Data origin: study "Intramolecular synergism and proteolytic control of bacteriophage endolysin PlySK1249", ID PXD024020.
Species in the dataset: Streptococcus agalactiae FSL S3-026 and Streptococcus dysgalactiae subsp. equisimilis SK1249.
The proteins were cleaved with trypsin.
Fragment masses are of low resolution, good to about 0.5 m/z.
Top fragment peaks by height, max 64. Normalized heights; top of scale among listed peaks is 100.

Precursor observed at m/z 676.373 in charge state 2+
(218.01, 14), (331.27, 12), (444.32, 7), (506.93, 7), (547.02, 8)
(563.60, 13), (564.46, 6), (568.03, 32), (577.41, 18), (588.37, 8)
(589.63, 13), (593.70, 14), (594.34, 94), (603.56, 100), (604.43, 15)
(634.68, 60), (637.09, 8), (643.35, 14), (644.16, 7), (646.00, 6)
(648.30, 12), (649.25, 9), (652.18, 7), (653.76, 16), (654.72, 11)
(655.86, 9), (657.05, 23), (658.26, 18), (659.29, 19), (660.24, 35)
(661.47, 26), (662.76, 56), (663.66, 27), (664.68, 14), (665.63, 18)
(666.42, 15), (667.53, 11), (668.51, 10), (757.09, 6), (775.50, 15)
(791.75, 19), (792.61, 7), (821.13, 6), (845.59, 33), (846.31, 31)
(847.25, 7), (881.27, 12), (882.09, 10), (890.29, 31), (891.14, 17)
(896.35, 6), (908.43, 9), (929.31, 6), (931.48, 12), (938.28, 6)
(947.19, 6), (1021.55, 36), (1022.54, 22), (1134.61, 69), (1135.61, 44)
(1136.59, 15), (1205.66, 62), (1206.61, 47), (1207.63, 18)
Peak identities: 218.01 [y2]; 331.27 [y3]; 444.32 [y4]; 568.03 [b10++]; 577.41 [b5]; 603.56 [b11++]; 775.50 [y7]; 908.43 [b8]; 931.48 [y8]; 1021.55 [b9]; 1022.54 [b9 M+1]; 1134.61 [b10]; 1135.61 [b10 M+1]; 1205.66 [b11]; 1206.61 [b11 M+1]
Candidate peptides:
1. SYGIRPSFIIAQ 98%
Formula: C63H98N16O17 | Share of listed intensity explained: 37% | Protein match: Glucosaminidase domain-containing protein (lytG, R4Z8D7) | Measured neutral mass: 1350.731 Da